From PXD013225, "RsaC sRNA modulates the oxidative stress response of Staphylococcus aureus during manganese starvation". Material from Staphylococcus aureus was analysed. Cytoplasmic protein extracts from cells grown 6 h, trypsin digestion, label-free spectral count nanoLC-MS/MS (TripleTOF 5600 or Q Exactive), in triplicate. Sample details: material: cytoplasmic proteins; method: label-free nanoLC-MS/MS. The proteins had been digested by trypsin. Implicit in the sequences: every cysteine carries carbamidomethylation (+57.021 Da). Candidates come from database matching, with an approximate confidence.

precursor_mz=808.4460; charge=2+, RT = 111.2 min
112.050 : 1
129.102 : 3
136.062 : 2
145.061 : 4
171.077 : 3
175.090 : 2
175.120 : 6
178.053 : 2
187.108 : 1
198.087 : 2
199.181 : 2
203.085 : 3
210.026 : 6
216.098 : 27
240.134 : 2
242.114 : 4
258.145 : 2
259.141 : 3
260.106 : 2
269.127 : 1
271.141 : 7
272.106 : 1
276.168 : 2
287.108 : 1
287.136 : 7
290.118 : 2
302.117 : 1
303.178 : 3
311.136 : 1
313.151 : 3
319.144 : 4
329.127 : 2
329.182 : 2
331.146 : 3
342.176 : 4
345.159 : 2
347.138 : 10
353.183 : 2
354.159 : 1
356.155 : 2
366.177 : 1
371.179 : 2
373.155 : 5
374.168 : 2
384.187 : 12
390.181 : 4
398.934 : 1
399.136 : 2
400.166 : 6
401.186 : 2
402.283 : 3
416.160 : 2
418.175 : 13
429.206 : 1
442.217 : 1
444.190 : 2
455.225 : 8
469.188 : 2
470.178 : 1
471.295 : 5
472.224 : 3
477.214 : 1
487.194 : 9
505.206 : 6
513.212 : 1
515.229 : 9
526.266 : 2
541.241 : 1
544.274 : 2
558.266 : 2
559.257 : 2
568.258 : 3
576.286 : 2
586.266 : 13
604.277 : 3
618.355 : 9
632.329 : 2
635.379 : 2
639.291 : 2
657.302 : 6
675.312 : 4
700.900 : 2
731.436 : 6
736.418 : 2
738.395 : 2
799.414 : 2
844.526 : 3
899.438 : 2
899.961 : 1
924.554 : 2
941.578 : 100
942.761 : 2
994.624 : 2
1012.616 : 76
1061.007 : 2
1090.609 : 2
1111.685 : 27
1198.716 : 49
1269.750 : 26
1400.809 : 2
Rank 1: SGAMASVAPIISEVKR
Chance of being right: 0.99
Modified residues: none
Elemental formula: C69H122N20O22S
Mass error: +0.7 ppm
Explained intensity: 75%
Protein: Phosphoribosylformylglycinamidine synthase subunit PurQ (purQ, P65904)
Organism: Staphylococcus aureus
Precursor neutral mass: 1614.877 Da
What each peak is:
  941.578 y8
  1012.616 y9
  1198.716 y11
  216.098 b3
  1111.685 y10
  1269.750 y12
  418.175 b5
  586.266 b7-H2O
  347.138 b4
  618.355 y5
  487.194 b6-H2O
  400.166 b5-H2O
  657.302 b8-H2O
  731.436 y6
  505.206 b6
  175.120 y1
  471.295 y8++
  145.061 b2
  390.181 a5
  675.312 b8
  319.144 a4
  203.085 int(AM)
  844.526 y7
  402.283 y3
  604.277 b7
  331.146 int(GAMA)
  635.379 y12++
  700.900 y13++
  240.134 int(ASV-H2O)
  258.145 int(ASV)
  924.554 y8-NH3
  290.118 int(MAS)
  198.087 b3-H2O
  736.418 y14++
  175.090 int(AM-CO)
  260.106 int(GAM)
  329.182 int(ASVA)
  329.127 b4-H2O
  272.106 int(MAS-H2O)
  477.214 a6
  187.108 int(SV)